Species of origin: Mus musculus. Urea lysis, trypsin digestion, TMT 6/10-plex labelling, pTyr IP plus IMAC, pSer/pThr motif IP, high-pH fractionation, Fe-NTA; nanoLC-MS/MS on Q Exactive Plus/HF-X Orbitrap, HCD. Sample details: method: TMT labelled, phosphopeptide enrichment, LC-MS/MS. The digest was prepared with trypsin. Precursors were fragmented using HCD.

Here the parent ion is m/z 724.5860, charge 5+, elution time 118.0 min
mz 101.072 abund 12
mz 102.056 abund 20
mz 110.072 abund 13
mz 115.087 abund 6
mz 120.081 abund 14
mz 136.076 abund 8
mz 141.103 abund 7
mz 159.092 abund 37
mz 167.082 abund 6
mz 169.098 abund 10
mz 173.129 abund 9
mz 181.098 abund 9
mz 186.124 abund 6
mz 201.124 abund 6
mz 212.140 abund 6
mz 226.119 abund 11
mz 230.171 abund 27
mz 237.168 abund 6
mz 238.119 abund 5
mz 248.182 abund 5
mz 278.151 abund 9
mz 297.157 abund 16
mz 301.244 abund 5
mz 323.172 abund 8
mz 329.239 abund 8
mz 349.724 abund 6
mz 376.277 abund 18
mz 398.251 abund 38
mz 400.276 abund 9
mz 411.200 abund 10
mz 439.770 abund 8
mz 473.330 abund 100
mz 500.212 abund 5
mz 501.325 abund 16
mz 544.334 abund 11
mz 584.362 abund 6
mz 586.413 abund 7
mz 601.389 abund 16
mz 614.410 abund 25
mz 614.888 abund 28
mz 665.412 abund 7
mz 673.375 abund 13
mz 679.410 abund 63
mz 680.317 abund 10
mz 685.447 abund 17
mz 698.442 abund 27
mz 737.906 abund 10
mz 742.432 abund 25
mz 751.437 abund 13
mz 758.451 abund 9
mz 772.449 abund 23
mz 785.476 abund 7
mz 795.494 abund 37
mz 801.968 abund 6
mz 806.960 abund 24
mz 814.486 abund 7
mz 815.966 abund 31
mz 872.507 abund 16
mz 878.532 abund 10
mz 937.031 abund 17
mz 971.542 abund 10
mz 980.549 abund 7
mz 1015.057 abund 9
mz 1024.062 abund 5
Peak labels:
* 101.072 = imm. Q
* 102.056 = imm. E
* 141.103 = internal PA-CO
* 159.092 = imm. W
* 169.098 = internal PA
* 173.129 = internal SL-CO
* 201.124 = internal SL
* 226.119 = internal PQ
* 230.171 = tag ion
* 237.168 = y2(2+)
* 297.157 = internal PAQ
* 301.244 = a1
* 323.172 = internal PPQ
* 329.239 = b1
* 349.724 = y4(2+)
* 376.277 = y1
* 398.251 = y5(2+)
* 400.276 = b2
* 411.200 = internal PAQN
* 439.770 = y6-H3PO4(2+)
* 473.330 = y2
* 501.325 = b3
* 544.334 = internal EGK[TMT6plex]
* 584.362 = y3-NH3
* 586.413 = a4
* 601.389 = y3
* 614.410 = b4
* 614.888 = b8(2+)
* 673.375 = internal EGK[TMT6plex]E
* 679.410 = b9(2+)
* 685.447 = b5
* 698.442 = y4
* 737.906 = y11-H3PO4(2+)
* 772.449 = b10(2+)
* 795.494 = y5
* 806.960 = b11-H2O(2+)
* 814.486 = b6
* 815.966 = b11(2+)
* 872.507 = b12(2+)
* 878.532 = y6-H3PO4
* 937.031 = b13(2+)
* 971.542 = b14-H2O(2+)
* 980.549 = b14(2+)
* 1015.057 = b15-H2O(2+)
* 1024.062 = b15(2+)
Proposed peptide: [TMT6plex]-VATLAEGK[TMT6plex]EWSLESSPAQNWT[Phospho]PPQPK[TMT6plex]
How sure: 95%
Precursor error: +5.4 ppm
Backbone bonds with an ion: 19 of 25
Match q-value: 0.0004
Residues the ladder does not order: G7-K8, P16-T21